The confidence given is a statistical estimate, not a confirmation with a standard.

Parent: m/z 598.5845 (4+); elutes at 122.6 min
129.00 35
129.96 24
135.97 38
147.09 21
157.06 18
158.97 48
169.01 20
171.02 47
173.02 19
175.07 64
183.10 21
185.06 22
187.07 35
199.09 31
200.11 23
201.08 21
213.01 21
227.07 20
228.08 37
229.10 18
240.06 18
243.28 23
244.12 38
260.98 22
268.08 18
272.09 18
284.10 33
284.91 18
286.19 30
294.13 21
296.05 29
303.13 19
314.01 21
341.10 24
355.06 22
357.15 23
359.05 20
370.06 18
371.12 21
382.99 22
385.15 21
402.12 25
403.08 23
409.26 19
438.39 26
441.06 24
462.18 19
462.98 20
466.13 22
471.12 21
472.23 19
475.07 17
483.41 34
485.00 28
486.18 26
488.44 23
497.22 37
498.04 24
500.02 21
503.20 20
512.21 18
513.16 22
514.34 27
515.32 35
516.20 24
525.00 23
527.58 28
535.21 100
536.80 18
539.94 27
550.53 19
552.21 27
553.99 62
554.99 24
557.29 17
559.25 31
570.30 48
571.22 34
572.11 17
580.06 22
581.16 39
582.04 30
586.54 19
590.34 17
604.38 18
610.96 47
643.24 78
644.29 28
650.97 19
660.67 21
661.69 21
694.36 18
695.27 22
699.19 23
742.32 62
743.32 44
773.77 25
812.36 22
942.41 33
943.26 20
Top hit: KADREVFFINTQSIVQLVQR, 99%
Chemical formula: C107H175N31O31; Theoretical neutral mass: 2390.3070 Da; Backbone bonds with an ion: 10 of 19; Protein match: Acetyl-CoA carboxylase 2 (ACACB, O00763); Protein positions: 1098-1117; Order not fixed by the main ion series: K1-R4, E5-V6, F7-N10, T11-Q12, S13-I14
Explained peaks:
- 175.07: y1
- 303.13: y2
- 402.12: y3
- 515.32: y4
- 643.24: y5
- 742.32: y6
- 942.41: y8
- 471.12: b4
- 699.19: b6
- 610.96: b10^2+
- 385.15: y3-NH3
- 497.22: y4-H2O or b8^2+
- 644.29: y5 isotope
- 943.26: y8 isotope

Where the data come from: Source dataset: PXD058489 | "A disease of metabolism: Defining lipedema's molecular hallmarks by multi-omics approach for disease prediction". Species of origin: Homo sapiens. Recorded for this sample: run type: fraction series; material: subcutaneous adipose tissue; fraction: gel slice 1. Cleaved with trypsin. Acquisition instrument: Orbitrap Fusion Lumos. Expect fragment mass errors of up to 0.5 m/z.